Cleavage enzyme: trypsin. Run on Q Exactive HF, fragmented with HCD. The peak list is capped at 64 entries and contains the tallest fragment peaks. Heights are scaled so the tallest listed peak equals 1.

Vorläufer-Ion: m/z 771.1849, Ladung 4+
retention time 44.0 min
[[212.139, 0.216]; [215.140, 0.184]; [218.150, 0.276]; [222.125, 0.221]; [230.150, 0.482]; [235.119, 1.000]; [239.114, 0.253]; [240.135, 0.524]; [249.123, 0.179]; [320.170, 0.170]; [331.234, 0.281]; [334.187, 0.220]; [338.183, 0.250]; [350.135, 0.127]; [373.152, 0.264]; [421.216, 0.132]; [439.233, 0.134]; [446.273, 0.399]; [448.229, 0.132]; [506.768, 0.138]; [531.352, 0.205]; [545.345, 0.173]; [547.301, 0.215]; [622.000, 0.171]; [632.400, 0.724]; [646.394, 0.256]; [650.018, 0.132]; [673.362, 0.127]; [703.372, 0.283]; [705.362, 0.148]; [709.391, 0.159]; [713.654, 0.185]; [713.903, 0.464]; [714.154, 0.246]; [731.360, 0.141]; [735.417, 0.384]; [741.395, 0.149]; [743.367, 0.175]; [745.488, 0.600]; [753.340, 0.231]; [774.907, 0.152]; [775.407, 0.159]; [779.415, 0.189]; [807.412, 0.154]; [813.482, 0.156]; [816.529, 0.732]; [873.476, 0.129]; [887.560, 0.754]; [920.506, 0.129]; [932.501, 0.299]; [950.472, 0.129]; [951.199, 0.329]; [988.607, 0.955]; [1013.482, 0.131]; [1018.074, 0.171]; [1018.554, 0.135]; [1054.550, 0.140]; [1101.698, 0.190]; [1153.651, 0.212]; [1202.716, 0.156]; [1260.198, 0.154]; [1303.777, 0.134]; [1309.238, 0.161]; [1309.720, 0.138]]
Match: TKPHVNVGTIGHVDHGKTTLTAAITTVLAK selected as M+1, toss-up, 40% or TKPHVN[+0.9840]VGTIGHVDHGKTTLTAAITTVLAK, long shot, 35%
The 1 Da shift has two readings: isotope or deamidation.
Identified fragments, assuming the first: 212.139 [b2-H2O], 218.150 [y2], 230.150 [b2], 331.234 [y3], 334.187 [internal PHV], 448.229 [internal PHVN], 531.352 [y5], 547.301 [internal PHVNV], 632.400 [y6], 713.654 [y28^4+], 713.903 [y28^4+ isotope], 714.154 [y28^4+ 2nd isotope], 745.488 [y7], 779.415 [b23^3+], 813.482 [y16^2+], 816.529 [y8], 887.560 [y9], 951.199 [y28^3+], 988.607 [y10], 1101.698 [y11], 1303.777 [y13], 1309.238 [y26^2+]